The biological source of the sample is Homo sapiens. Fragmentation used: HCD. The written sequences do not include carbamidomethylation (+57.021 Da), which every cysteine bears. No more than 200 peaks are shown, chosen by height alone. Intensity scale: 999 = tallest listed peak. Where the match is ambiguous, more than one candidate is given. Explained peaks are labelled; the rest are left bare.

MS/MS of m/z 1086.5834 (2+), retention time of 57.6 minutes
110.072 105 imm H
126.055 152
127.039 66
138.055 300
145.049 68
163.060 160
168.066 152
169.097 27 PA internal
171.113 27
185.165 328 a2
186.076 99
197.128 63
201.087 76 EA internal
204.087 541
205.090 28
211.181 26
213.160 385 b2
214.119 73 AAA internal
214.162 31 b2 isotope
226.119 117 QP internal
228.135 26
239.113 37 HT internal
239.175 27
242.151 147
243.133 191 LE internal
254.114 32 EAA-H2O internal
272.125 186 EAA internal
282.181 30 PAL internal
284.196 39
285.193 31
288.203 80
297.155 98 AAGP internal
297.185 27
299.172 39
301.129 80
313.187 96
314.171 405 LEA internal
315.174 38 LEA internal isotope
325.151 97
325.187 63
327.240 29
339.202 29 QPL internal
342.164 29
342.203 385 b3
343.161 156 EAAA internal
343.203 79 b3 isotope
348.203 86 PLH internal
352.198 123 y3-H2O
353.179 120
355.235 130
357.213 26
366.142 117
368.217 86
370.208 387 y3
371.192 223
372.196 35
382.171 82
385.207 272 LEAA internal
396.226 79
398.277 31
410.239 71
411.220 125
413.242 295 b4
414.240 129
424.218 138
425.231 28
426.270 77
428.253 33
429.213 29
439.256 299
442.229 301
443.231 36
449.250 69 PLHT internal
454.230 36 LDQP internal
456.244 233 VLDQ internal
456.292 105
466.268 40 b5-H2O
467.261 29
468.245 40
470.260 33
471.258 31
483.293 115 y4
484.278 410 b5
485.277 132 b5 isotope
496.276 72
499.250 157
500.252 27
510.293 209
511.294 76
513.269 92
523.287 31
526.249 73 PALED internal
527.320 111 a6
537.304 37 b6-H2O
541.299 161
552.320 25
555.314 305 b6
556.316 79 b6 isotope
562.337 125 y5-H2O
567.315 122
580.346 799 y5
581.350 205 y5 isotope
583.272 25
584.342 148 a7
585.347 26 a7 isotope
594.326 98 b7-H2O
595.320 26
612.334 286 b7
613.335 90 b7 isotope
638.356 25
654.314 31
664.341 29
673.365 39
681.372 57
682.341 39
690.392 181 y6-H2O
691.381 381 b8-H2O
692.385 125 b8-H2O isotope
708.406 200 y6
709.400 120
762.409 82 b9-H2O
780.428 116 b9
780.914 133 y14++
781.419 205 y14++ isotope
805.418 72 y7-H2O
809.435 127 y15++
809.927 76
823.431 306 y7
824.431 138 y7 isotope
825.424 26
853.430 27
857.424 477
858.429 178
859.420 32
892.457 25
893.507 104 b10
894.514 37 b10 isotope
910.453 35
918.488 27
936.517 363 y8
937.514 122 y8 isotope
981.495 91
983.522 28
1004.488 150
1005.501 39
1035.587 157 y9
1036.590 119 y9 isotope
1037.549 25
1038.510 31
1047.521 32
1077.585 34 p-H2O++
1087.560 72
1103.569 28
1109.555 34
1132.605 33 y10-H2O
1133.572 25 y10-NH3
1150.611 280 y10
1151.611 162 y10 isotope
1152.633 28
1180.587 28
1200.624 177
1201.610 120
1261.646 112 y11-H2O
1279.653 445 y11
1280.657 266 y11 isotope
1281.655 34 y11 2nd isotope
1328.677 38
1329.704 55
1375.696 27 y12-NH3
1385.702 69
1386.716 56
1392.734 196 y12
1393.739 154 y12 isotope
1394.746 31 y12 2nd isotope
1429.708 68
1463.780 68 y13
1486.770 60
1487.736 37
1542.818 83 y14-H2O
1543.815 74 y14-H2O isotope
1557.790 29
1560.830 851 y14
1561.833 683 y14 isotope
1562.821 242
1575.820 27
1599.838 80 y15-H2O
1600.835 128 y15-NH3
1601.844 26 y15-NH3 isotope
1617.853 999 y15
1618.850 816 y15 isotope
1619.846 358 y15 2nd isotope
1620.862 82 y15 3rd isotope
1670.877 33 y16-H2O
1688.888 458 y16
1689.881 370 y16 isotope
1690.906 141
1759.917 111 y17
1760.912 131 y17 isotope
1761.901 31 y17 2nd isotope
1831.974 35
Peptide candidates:
1) VLEAAAGPALEDVLDQPLHTL [99%]
Modifications: none; Cleavages seen: 17 of 20; Source protein: Interferon lambda-1 (IFNL1, Q8IU54); Species: Homo sapiens